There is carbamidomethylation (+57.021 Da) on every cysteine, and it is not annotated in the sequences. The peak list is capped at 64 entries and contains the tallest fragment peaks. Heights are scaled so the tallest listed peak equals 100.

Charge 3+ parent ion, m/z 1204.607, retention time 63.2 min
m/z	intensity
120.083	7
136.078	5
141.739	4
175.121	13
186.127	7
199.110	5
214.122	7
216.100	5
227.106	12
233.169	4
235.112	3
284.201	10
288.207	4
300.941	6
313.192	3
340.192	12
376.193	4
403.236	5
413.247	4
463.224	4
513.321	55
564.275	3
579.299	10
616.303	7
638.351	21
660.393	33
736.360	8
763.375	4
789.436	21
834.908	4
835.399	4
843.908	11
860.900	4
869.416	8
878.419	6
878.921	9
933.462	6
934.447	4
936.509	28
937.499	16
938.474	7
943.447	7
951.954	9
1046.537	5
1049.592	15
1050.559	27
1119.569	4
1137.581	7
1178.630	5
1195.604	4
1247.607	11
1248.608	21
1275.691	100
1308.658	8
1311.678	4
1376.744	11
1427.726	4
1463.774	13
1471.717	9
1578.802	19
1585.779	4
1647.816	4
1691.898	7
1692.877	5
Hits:
* NVVEHPNFISGNYNTSFIDSTPELFEFPQLR 99%
Modifications: none | Elemental formula: C165H239N41O51 | Monoisotopic mass: 3610.7369 Da | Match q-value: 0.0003 | Neutral mass: 3610.799 Da
Peak annotations: 175.121 y1, 288.207 y2, 513.321 y4, 660.393 y5, 789.436 y6, 936.509 y7, 1049.592 y8, 1178.630 y9, 1275.691 y10, 638.351 y10++, 1376.744 y11, 1463.774 y12, 1578.802 y13, 1691.898 y14, 1585.779 y27++, 214.122 b2, 313.192 b3, 579.299 b5, 1050.559 b9, 1137.581 b10, 1308.658 b12, 1471.717 b13, 736.360 b13++, 843.908 b15++, 1119.569 b10-H2O, 834.908 b15-H2O++, 835.399 b15-NH3++, 878.419 b16-H2O++, 878.921 b16-NH3++, 951.954 b17-H2O++, 186.127 a2, 199.110 int TP, 216.100 int NT, 227.106 int PE, 235.112 int SF, 340.192 int PEL, 376.193 int FID, 463.224 int SFID, 616.303 int PELFE, 763.375 int PELFEF, 120.083 immonium F, 136.078 immonium Y

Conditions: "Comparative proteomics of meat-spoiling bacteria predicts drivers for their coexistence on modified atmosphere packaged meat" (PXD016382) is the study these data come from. Sample details: material: bacterial cells; medium: meat simulation medium; time: exponential growth phase. Proteolysis: trypsin. The peptide ions were fragmented by HCD; the mass spectrometer was Q Exactive HF-X.